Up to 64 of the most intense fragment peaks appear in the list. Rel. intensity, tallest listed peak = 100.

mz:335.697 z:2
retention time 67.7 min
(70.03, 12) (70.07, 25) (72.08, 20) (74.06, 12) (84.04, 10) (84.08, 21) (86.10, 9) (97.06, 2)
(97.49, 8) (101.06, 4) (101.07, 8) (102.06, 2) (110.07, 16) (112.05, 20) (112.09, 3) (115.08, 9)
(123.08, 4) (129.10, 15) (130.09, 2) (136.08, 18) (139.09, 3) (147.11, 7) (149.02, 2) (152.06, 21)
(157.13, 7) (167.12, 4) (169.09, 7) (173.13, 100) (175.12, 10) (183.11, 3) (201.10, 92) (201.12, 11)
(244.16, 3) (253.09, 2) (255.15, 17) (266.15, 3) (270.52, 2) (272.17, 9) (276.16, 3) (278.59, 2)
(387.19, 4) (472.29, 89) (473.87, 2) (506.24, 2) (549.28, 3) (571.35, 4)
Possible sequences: unassigned
Observed mass: 669.379 Da

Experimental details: Organisms in this study: Macaca mulatta and Rattus norvegicus. Experimental condition: material: dorsolateral prefrontal cortex; time: 28.6 years of age; age group: aged; extract: heat-stable fraction, TiO2 phosphopeptide enrichment. Digestion protease: trypsin. Spectrometer: Q Exactive.